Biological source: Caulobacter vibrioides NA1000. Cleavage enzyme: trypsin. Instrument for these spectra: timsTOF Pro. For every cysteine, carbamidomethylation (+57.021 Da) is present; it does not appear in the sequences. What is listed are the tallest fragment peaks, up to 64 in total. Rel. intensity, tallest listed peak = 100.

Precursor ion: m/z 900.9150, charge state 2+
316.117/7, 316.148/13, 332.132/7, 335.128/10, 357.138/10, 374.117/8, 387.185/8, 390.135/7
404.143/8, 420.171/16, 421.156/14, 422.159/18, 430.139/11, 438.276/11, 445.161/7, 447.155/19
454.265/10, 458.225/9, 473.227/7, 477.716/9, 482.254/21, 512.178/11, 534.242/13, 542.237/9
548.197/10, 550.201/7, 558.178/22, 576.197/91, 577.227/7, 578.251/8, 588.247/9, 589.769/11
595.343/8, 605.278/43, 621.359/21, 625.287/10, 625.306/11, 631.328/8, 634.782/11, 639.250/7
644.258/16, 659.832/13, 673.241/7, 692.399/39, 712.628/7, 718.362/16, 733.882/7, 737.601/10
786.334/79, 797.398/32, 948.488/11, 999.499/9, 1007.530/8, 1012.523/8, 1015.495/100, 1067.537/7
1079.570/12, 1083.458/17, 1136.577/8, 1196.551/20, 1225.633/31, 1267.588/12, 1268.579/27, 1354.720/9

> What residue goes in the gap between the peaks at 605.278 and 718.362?
The separation is 113.084, consistent with leucine or isoleucine (L/I) at residue mass 113.084.

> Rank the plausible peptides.
1. EDAMEPLPAEIALSDAE | 99%

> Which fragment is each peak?
316.117 [b_3], 316.148 [internal LSD], 387.185 [internal ALSD], 421.156 [y_4], 447.155 [b_4], 534.242 [y_5], 576.197 [b_5], 595.343 [internal PAEIAL], 605.278 [y_6], 621.359 [internal PLPAEI], 718.362 [y_7], 786.334 [b_7], 1015.495 [y_10], 1083.458 [b_10], 1196.551 [b_11], 1225.633 [y_12], 1267.588 [b_12]

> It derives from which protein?
DNA-directed RNA polymerase subunit beta' (rpoC, Q9AAU1), residues 1380 to 1396.

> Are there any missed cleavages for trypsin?
Count: 0.

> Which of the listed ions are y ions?
y4, y5, y6, y7, y10 and y12.

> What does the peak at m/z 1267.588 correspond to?
The ion at m/z 1267.588 is b_12, corresponding to the first 12 residues (EDAMEPLPAEIA), charge 1+.